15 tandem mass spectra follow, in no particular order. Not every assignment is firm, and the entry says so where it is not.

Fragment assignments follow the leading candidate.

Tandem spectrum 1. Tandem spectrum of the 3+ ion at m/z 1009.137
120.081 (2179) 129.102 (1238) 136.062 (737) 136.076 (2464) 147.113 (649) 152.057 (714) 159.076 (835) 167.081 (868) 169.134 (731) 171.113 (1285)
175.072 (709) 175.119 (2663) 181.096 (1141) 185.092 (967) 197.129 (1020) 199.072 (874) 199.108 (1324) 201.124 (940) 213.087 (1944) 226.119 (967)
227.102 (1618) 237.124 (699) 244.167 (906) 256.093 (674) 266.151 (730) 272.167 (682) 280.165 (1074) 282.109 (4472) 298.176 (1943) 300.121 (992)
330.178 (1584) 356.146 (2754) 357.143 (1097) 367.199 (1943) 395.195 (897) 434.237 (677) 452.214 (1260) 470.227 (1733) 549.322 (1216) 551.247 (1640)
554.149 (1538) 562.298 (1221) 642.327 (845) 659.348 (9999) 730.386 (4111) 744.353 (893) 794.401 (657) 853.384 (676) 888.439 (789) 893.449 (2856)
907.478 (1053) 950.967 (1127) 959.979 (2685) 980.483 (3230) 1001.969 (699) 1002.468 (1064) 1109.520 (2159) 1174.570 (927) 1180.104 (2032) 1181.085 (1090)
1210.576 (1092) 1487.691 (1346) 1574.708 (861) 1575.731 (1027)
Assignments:
* 659.348 = y7
* 730.386 = y8
* 980.483 = y10
* 893.449 = y9
* 175.119 = y1
* 136.076 = Imm-Y
* 1109.520 = y11
* 1180.104 = y23-98^2+
* 470.227 = b5-98
* 330.178 = y7^2+
* 171.113 = b2
* 562.298 = y6
* 1210.576 = y12
* 197.129 = internal PV
* 226.119 = internal APG
* 244.167 = a3
* 642.327 = y7-17
* 159.076 = internal GT
* 169.134 = internal PV-28
* 434.237 = y4
Potential peptides: {"LGTDT(ph)PPVRPVSAYS(ph)LTESYAPGAGTTR as its M+1 isotope": "40%", "LGTDT(ph)PPVRPVS(ph)AYSLTESYAPGAGTTR as its M+1 isotope": "35%", "LGT(ph)DTPPVRPVSAYS(ph)LTESYAPGAGTTR as its M+1 isotope": "5%"}
The doubt is over which residue is modified.

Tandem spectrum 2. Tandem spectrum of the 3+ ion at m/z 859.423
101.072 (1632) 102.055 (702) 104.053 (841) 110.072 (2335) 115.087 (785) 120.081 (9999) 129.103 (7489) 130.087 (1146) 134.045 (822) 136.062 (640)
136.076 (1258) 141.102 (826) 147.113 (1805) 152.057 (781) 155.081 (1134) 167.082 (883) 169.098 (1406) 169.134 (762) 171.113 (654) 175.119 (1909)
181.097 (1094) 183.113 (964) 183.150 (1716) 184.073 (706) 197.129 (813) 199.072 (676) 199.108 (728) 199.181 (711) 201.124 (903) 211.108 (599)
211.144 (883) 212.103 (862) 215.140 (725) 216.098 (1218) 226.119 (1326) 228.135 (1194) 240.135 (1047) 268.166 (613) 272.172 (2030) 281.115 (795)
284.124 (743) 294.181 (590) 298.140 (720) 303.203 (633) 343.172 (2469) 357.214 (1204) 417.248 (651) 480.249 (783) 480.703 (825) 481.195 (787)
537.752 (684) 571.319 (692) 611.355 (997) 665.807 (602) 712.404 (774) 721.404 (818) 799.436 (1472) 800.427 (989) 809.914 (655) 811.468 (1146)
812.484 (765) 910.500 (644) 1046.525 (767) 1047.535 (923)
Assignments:
* 129.103 = y1-18
* 110.072 = Imm-H
* 147.113 = y1
* 101.072 = Imm-Q
* 799.436 = y8
* 357.214 = b3
* 130.087 = y1-17
* 104.053 = Imm-M
* 417.248 = y4
* 303.203 = y3
Potential peptides: {"KLN(deam)SQT(ph)IGVMITASHNPAVDNGVK as its M+1 isotope": "30%", "KLNSQT(ph)IGVMITASHN(deam)PAVDNGVK as its M+1 isotope": "15%", "KLNSQTIGVMITAS(ph)HNPAVDNGVK as its M+2 isotope": "10%"}

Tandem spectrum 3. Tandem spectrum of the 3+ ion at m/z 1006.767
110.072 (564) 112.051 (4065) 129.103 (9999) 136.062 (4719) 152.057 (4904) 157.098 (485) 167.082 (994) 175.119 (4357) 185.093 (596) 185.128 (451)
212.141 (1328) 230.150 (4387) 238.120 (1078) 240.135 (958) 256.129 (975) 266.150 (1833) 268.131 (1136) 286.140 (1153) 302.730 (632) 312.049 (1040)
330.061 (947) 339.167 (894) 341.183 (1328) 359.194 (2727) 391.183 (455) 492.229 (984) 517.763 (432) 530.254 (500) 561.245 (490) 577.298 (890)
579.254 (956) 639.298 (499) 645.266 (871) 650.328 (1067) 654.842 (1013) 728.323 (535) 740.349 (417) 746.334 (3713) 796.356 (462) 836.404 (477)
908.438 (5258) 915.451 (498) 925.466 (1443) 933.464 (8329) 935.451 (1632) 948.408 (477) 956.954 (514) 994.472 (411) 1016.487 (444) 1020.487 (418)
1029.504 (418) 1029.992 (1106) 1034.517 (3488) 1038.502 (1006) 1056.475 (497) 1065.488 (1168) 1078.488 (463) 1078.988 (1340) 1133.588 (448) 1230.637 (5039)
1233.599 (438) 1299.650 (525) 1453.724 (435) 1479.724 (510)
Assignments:
* 933.464 = y9
* 1230.637 = y12
* 230.150 = b2
* 175.119 = y1
* 746.334 = b7
* 1034.517 = y10
* 359.194 = b3
* 212.141 = b2-18
* 341.183 = b3-18
* 286.140 = internal PTS
* 268.131 = internal PTS-18
* 650.328 = y13-98^2+
* 167.082 = internal PS-18
* 577.298 = y5
* 185.093 = internal PS
* 110.072 = Imm-H
* 728.323 = b7-18
* 1299.650 = y13-98
* 530.254 = b5
* 915.451 = y9-18
* 157.098 = internal PS-28
* 836.404 = y8
* 1133.588 = y11
* 1016.487 = y10-18
* 517.763 = y10^2+
Potential peptides: {"TKEGNTDPSSTS(ph)HPTS(ph)PVTPTSASSLDR as its M+1 isotope": "35%", "TKEGNTDPS(ph)STSHPTS(ph)PVTPTSASSLDR as its M+1 isotope": "10%", "TKEGNTDPSSTSHPT(ph)S(ph)PVTPTSASSLDR as its M+1 isotope": "10%", "TKEGNTDPSS(ph)TSHPTS(ph)PVTPTSASSLDR as its M+1 isotope": "10%"}
The doubt is over which residue is modified.

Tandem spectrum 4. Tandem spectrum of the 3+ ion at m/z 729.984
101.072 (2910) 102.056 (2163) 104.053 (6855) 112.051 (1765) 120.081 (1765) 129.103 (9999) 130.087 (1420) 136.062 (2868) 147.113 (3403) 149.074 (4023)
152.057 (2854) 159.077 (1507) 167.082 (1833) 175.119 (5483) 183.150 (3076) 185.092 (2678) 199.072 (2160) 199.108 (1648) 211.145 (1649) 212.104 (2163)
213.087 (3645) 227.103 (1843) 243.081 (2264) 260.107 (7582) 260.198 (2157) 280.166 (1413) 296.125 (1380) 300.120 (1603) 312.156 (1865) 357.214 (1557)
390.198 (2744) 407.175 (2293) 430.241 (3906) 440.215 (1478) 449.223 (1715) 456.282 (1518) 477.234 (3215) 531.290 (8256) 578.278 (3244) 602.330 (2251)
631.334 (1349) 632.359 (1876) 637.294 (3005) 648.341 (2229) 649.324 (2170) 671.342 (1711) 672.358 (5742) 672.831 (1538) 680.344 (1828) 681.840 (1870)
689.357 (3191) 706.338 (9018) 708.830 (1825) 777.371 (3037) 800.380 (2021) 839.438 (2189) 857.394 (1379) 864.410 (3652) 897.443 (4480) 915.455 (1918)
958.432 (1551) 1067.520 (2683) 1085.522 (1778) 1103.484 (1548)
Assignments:
* 531.290 = y5
* 260.107 = b2
* 104.053 = Imm-M
* 175.119 = y1
* 897.443 = y9-18
* 689.357 = y7
* 101.072 = Imm-Q
* 407.175 = b3
* 243.081 = b2-17
* 602.330 = y6
* 102.056 = Imm-E
* 915.455 = y9
* 312.156 = internal PDV
* 1085.522 = y11-98
* 120.081 = Imm-F
* 449.223 = y9-18^2+
* 671.342 = y7-18
* 300.120 = internal SPD
* 440.215 = internal PDVQ
Potential peptides: {"MQFASPDVQTS(ph)PESAPATSR as its M+1 isotope": "60%", "MQFASPDVQTSPES(ph)APATSR as its M+1 isotope": "10%", "MQFASPDVQT(ph)SPESAPATSR as its M+1 isotope": "10%"}
The doubt is over which residue is modified.
Species: Neurospora crassa

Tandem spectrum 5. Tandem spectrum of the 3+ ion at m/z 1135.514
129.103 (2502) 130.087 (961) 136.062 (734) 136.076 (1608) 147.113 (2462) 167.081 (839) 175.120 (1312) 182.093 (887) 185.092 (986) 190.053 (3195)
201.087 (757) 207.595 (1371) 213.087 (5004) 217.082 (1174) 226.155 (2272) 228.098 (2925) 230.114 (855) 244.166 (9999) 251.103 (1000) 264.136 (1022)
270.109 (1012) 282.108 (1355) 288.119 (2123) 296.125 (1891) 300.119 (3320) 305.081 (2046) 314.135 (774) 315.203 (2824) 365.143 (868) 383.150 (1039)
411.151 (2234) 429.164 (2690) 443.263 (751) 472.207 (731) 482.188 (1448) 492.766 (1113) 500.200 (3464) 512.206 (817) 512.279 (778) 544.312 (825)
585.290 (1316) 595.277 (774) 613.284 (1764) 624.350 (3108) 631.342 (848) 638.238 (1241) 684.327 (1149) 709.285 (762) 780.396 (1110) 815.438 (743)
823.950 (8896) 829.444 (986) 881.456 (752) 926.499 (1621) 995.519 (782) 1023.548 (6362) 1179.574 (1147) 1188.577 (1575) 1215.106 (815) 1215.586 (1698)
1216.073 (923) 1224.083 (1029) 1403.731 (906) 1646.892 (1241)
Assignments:
* 244.166 = y2
* 823.950 = y15^2+
* 1023.548 = y10
* 213.087 = internal PD
* 500.200 = internal PDSEA
* 300.119 = internal PDS
* 624.350 = internal PLRQE
* 228.098 = b3-18
* 315.203 = y3
* 429.164 = internal PDSE
* 129.103 = y1-18
* 147.113 = y1
* 226.155 = y2-18
* 288.119 = internal SEA
* 296.125 = internal TPD-18
* 613.284 = internal PDSEAL
* 926.499 = y9
* 1188.577 = y22-98^2+
* 282.108 = internal PDS-18
* 1646.892 = y15
* 217.082 = internal SE
* 1224.083 = y23-98^2+
* 270.109 = internal SEA-18
* 185.092 = internal PD-28
* 829.444 = y8
* 130.087 = y1-17
* 230.114 = internal TQ
* 631.342 = y6
* 544.312 = y5
* 995.519 = y18^2+
* 512.279 = y10^2+
* 314.135 = internal TPD
* 201.087 = internal EA
* 881.456 = y16^2+
* 443.263 = y4
* 815.438 = y15-17^2+
Potential peptides: {"GSTPDSEALAS(ph)SDDEVDPLRQEPPPTSTQAPK as its M+2 isotope": "45%", "GSTPDSEALASS(ph)DDEVDPLRQEPPPTSTQAPK as its M+2 isotope": "40%"}
The doubt is over which residue is modified.
Species: Neurospora crassa

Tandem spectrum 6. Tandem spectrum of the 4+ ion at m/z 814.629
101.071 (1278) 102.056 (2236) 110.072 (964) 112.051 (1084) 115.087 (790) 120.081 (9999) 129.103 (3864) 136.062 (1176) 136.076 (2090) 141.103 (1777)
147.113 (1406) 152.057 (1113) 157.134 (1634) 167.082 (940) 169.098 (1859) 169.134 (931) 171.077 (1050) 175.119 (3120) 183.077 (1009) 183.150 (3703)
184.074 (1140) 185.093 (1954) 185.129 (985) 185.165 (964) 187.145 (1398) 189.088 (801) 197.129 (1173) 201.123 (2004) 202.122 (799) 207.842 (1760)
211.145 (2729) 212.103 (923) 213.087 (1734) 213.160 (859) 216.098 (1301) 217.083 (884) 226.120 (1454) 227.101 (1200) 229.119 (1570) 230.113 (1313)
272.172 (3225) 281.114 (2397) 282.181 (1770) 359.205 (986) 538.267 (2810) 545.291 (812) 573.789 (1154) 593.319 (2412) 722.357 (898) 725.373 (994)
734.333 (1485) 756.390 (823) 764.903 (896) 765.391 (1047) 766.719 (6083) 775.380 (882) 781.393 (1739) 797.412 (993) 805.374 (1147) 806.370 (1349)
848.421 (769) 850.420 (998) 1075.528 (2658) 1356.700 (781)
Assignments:
* 272.172 = y2
* 175.119 = y1
* 538.267 = y9^2+
* 1075.528 = y9
* 593.319 = y5
* 102.056 = Imm-E
* 282.181 = internal PIA
* 213.087 = b2-17
* 230.113 = b2
* 101.071 = a1
* 573.789 = y10^2+
* 850.420 = y7
* 359.205 = y3
* 110.072 = Imm-H
* 212.103 = b2-18
* 722.357 = y6
* 202.122 = a2
* 1356.700 = y12
Potential peptides: {"QTTSTSDENAKLDS(ph)PEIPIAPQQEPHSPR as its M+2 isotope": "30%", "QTTSTSDEN(deam)AKLDS(ph)PEIPIAPQQEPHSPR as its M+1 isotope": "20%", "QTTS(ph)TSDENAKLDSPEIPIAPQQEPHSPR as its M+2 isotope": "10%", "QTTSTS(ph)DENAKLDSPEIPIAPQQEPHSPR as its M+2 isotope": "10%"}

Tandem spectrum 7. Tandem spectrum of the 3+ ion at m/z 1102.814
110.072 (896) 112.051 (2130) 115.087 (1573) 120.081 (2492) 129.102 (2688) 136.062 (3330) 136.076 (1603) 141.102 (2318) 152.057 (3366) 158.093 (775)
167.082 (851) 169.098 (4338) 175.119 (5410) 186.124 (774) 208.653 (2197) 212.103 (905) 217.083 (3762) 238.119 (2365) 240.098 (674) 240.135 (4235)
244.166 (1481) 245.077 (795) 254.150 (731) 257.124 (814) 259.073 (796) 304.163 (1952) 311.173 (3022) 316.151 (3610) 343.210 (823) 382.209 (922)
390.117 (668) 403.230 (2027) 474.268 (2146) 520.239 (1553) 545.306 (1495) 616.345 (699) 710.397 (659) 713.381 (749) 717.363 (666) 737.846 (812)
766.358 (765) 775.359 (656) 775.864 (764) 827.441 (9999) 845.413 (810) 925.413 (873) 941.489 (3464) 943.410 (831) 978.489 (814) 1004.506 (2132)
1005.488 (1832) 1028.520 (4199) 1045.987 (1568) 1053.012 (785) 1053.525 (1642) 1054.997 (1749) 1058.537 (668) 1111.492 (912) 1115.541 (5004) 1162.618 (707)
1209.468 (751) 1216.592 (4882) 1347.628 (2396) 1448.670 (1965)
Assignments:
* 827.441 = y8
* 175.119 = y1
* 1115.541 = y11
* 1216.592 = y12
* 169.098 = internal AP
* 240.135 = internal APA
* 1028.520 = y10
* 941.489 = y9
* 311.173 = internal APAA
* 1347.628 = y13
* 238.119 = b3-98
* 141.102 = internal AP-28
* 474.268 = y4
* 403.230 = y3
* 1448.670 = y14
* 304.163 = y2
* 545.306 = y5
* 382.209 = internal PAAAA
* 212.103 = internal NP
* 257.124 = internal NAA
* 845.413 = y17^2+
* 158.093 = y1-17
* 1209.468 = b11-98
* 616.345 = y6
Potential peptides: {"S(ph)APPTRTS(ph)T(ph)PAPAAAAGLTMTSSNPNAAAVER": "35%", "S(ph)APPTRT(ph)ST(ph)PAPAAAAGLTMTSSNPNAAAVER": "15%", "S(ph)APPT(ph)RTST(ph)PAPAAAAGLTMTSSNPNAAAVER": "15%", "SAPPTRT(ph)S(ph)T(ph)PAPAAAAGLTMTSSNPNAAAVER": "5%"}
The doubt is over which residue is modified.

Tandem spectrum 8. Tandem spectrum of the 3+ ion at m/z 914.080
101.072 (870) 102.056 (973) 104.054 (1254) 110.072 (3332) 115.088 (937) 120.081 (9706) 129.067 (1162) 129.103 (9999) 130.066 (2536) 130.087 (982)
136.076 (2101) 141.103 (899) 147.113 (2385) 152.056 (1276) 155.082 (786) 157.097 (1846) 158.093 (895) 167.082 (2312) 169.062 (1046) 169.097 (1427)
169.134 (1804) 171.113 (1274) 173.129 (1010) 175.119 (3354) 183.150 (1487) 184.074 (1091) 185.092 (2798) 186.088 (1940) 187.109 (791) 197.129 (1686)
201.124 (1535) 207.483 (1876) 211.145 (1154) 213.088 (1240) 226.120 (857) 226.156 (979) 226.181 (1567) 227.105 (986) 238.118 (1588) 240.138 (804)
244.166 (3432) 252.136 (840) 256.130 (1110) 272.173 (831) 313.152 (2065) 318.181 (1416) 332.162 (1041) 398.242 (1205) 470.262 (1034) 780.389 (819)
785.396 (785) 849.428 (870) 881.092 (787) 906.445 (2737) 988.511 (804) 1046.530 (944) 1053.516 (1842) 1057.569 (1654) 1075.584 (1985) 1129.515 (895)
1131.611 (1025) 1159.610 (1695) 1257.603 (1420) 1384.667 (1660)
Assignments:
* 120.081 = Imm-F
* 175.119 = y1
* 906.445 = y9
* 186.088 = b2
* 1053.516 = y10
* 1384.667 = y13
* 169.062 = b2-17
* 332.162 = internal PSF
* 102.056 = Imm-E
* 158.093 = a2
* 849.428 = y8
* 101.072 = Imm-Q
* 881.092 = parent-98^3+
Potential peptides: {"GQES(ph)TARNSSEKPSFFGGSSTVGWR as its M+1 isotope": "40%", "GQEST(ph)ARNSSEKPSFFGGSSTVGWR as its M+1 isotope": "20%", "GQESTARNS(ph)SEKPSFFGGSSTVGWR as its M+1 isotope": "15%", "GQESTARNSS(ph)EKPSFFGGSSTVGWR as its M+1 isotope": "10%"}
The doubt is over which residue is modified.
Species: Neurospora crassa

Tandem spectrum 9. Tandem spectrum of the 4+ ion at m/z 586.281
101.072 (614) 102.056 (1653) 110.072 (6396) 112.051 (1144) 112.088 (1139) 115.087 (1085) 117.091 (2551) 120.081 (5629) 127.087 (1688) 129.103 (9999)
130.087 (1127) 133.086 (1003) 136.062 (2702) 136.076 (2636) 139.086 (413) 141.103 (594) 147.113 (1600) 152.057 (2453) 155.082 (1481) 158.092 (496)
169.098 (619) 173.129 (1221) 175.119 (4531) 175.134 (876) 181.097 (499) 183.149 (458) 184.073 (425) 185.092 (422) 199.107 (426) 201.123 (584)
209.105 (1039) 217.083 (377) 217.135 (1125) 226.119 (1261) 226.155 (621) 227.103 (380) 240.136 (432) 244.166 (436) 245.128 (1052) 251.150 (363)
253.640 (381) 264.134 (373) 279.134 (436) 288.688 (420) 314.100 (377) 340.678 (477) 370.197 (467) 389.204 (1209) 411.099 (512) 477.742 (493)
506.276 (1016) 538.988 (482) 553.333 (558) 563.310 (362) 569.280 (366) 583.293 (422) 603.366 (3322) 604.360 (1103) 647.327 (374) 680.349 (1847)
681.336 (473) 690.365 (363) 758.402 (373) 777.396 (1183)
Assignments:
* 110.072 = Imm-H
* 120.081 = Imm-F
* 175.119 = y1
* 136.076 = Imm-Y
* 680.349 = y6
* 102.056 = Imm-E
* 389.204 = y7^2+
* 777.396 = y7
* 112.088 = Imm-R-17
* 158.092 = y1-17
* 340.678 = y6^2+
* 240.136 = internal PAA
* 583.293 = y5
Potential peptides: {"KRPYSSISSETFT(ph)PPAAHER as its M+1 isotope": "15%", "KRPY(ph)SSISSETFTPPAAHER as its M+1 isotope": "10%", "KRPYSSIS(ph)SETFTPPAAHER as its M+1 isotope": "10%", "KRPYSSISS(ph)ETFTPPAAHER as its M+1 isotope": "5%"}
The doubt is over which residue is modified.

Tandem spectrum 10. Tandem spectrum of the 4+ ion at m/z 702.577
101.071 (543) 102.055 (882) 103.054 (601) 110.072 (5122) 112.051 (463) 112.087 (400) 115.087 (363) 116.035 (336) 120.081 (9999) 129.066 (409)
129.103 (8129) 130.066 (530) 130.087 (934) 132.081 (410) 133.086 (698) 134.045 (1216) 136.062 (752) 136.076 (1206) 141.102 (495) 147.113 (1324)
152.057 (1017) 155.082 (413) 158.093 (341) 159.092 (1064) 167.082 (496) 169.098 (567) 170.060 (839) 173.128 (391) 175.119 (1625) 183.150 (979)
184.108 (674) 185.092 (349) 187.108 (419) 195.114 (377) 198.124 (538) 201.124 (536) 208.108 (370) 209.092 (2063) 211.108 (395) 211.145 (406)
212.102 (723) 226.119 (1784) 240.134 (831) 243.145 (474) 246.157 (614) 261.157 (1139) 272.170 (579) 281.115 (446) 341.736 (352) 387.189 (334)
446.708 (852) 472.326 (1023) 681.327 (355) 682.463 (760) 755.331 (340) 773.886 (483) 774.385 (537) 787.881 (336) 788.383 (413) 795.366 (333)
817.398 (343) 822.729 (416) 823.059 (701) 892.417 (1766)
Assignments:
* 129.103 = y1-18
* 110.072 = Imm-H
* 226.119 = b2-17
* 892.417 = y7
* 147.113 = y1
* 136.076 = Imm-Y
* 261.157 = y2
* 130.087 = y1-17
* 102.055 = Imm-E
* 446.708 = y7^2+
* 272.170 = a3
* 101.071 = Imm-Q
* 243.145 = b2
* 112.087 = Imm-R-17
* 681.327 = y5
* 817.398 = b8
* 795.366 = y6
Potential peptides: {"NKGSTESLRPKDEPS(ph)AHPNYQENK as its M+1 isotope": "60%", "NKGS(ph)TESLRPKDEPSAHPNYQENK as its M+1 isotope": "10%", "NKGSTES(ph)LRPKDEPSAHPNYQENK as its M+1 isotope": "10%", "NKGST(ph)ESLRPKDEPSAHPNYQENK as its M+1 isotope": "5%"}
The doubt is over which residue is modified.
Species: Neurospora crassa

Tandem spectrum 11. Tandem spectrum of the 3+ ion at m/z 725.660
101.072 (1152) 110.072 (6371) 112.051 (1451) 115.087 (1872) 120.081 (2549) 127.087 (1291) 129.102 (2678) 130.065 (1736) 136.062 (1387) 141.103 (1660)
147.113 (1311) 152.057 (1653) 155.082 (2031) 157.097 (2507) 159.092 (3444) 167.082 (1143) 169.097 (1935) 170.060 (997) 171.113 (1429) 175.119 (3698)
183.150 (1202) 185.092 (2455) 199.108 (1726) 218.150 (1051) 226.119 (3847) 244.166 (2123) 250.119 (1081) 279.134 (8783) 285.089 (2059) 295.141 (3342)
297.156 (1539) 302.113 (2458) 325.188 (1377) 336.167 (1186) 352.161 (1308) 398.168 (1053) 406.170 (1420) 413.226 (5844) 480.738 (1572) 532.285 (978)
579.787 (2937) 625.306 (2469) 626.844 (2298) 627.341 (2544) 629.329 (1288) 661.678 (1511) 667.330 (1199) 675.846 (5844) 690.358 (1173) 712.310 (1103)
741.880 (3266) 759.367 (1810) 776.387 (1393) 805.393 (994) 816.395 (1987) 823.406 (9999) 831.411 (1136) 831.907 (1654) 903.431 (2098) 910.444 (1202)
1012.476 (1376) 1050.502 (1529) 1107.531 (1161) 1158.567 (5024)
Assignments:
* 823.406 = b8
* 129.102 = y1-18
* 625.306 = b6
* 244.166 = y2
* 171.113 = y3^2+
* 147.113 = y1
* 910.444 = b9
* 398.168 = b3
* 805.393 = b8-18
Potential peptides: {"AYYGLGPTSTSEAAS(ph)APEPPK as its M+1 isotope": "20%", "S(ph)SSAPVSEEQAQEYRASLR": "5%"}

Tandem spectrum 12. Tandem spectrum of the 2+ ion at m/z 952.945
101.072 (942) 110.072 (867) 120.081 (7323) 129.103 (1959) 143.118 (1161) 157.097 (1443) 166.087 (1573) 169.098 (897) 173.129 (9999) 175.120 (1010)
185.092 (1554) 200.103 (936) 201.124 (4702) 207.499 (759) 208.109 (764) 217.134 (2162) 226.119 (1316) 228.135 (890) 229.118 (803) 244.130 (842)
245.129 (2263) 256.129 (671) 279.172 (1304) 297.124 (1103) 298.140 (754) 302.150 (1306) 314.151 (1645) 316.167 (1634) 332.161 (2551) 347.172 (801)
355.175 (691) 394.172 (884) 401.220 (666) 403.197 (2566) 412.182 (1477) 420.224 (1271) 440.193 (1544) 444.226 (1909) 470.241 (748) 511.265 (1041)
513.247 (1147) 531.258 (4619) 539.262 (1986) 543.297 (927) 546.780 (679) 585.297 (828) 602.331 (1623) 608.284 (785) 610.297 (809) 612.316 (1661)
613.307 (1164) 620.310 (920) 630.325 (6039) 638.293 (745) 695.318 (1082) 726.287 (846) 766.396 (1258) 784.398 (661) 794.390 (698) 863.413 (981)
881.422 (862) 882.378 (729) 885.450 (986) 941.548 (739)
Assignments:
* 120.081 = Imm-F
* 630.325 = b6
* 531.258 = b5
* 403.197 = b4
* 332.161 = b3
* 444.226 = internal PFAQ
* 612.316 = b6-18
* 314.151 = b3-18
* 316.167 = internal PFA
* 602.331 = a6
* 166.087 = y1
* 185.092 = b2
* 157.097 = a2
* 226.119 = internal GVS-18
* 302.150 = internal PFG
* 279.172 = y2
* 766.396 = b8-18
* 613.307 = b6-17
* 513.247 = b5-18
* 885.450 = b9
* 101.072 = Imm-Q
* 543.297 = internal PFAQV
* 244.130 = internal GVS
* 347.172 = internal FAQ
* 256.129 = internal PGT
* 401.220 = internal PFGV
* 784.398 = b8
Potential peptides: {"SPFAQVPGTSS(ph)PFGVSIF": "70%", "SPFAQVPGTS(ph)SPFGVSIF": "20%", "SPFAQVPGTSSPFGVS(ph)IF": "5%"}
The doubt is over which residue is modified.
Species: Neurospora crassa

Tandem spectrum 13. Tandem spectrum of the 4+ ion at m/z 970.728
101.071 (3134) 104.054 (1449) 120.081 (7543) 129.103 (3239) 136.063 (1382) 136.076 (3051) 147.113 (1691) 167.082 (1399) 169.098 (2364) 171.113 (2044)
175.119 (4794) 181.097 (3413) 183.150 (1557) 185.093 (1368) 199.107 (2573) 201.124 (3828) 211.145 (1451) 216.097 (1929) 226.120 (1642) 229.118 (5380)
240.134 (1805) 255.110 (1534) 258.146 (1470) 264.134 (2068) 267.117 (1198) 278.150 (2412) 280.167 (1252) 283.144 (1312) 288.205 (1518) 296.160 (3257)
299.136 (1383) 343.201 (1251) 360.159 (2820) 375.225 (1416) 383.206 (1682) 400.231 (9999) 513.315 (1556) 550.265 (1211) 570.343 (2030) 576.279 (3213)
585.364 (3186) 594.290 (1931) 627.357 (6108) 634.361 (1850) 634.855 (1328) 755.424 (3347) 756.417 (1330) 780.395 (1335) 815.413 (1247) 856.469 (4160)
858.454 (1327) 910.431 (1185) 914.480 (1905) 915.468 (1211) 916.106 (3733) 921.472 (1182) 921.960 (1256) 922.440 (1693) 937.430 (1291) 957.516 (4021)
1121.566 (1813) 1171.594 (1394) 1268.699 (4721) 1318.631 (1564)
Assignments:
* 400.231 = y3
* 120.081 = Imm-F
* 627.357 = y6
* 175.119 = y1
* 1268.699 = y12
* 856.469 = y8
* 957.516 = y9
* 755.424 = y7
* 296.160 = internal PPT
* 101.071 = Imm-Q
* 278.150 = internal PPT-18
* 570.343 = y5
* 594.290 = b6-18
* 240.134 = internal PAA
* 383.206 = y3-17
* 513.315 = y4
* 299.136 = b3-18
* 780.395 = b8
* 634.855 = y12^2+
Potential peptides: {"TSQPPTPAAVS(ph)FGFQNNPTVSSVNTPTLTTQGGLPQR as its M+2 isotope": "30%", "TS(ph)QPPTPAAVSFGFQNNPTVSSVNTPTLTTQGGLPQR as its M+2 isotope": "20%", "TSQPPT(ph)PAAVSFGFQNNPTVSSVNTPTLTTQGGLPQR as its M+2 isotope": "15%", "T(ph)SQPPTPAAVSFGFQNNPTVSSVNTPTLTTQGGLPQR as its M+2 isotope": "5%"}
The doubt is over which residue is modified.

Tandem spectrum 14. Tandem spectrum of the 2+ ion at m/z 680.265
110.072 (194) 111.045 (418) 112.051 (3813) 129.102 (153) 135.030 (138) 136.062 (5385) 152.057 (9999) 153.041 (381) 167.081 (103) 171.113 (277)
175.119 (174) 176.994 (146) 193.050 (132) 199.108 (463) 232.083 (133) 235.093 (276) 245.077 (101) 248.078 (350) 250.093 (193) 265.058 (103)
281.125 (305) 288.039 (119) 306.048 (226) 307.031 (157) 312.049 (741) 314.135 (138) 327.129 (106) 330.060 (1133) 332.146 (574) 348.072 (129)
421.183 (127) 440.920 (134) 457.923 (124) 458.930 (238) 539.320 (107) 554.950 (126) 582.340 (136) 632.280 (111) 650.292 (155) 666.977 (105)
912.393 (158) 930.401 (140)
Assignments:
* 332.146 = y3
* 281.125 = b3-18
* 235.093 = y2
* 110.072 = Imm-H
* 930.401 = b10-98
* 314.135 = y3-18
* 167.081 = b2-18
Potential peptides: {"SPNPEHGAS(ph)APTD": "25%", "S(ph)PNPEHGASAPTD": "15%"}
The doubt is over which residue is modified.

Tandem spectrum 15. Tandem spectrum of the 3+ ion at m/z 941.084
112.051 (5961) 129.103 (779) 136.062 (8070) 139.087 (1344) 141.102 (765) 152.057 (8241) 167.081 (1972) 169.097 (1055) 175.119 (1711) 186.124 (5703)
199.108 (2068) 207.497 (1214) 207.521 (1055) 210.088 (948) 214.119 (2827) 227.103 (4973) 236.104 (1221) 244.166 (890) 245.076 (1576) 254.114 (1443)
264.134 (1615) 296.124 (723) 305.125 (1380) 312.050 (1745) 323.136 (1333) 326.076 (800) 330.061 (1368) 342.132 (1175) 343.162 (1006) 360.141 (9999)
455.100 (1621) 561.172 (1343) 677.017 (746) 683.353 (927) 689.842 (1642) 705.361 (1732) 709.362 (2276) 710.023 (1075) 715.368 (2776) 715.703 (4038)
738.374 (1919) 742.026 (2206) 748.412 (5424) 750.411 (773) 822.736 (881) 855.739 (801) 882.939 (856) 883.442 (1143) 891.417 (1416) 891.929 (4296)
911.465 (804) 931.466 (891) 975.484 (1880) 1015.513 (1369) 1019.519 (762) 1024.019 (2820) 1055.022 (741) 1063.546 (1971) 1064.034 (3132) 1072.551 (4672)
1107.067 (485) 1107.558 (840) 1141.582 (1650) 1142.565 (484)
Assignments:
* 748.412 = y8
* 1072.551 = y24^2+
* 1064.034 = y24-17^2+
* 1024.019 = y23^2+
* 1063.546 = y24-18^2+
* 975.484 = y22^2+
* 175.119 = y1
* 1015.513 = y23-17^2+
* 883.442 = y19^2+ iso1
* 931.466 = y21-17^2+
* 882.939 = y19^2+
* 911.465 = y20^2+
* 326.076 = b3
* 1019.519 = y11
* 1107.067 = y25-98^2+
Potential peptides: {"ASS(ph)PSS(ph)PPAGGSTGVSSARPSSPPPPGGAR as its M+1 isotope": "55%", "AS(ph)SPSS(ph)PPAGGSTGVSSARPSSPPPPGGAR as its M+1 isotope": "15%", "ASS(ph)PS(ph)SPPAGGSTGVSSARPSSPPPPGGAR as its M+1 isotope": "5%", "ASSPS(ph)S(ph)PPAGGSTGVSSARPSSPPPPGGAR as its M+1 isotope": "5%"}
The doubt is over which residue is modified.
Species: Neurospora crassa

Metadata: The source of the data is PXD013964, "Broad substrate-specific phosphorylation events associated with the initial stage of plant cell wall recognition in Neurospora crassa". Species of origin: Neurospora crassa. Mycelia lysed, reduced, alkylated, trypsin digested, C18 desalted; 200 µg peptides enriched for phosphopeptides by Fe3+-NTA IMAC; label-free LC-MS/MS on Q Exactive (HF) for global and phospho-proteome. Digestion enzyme: trypsin.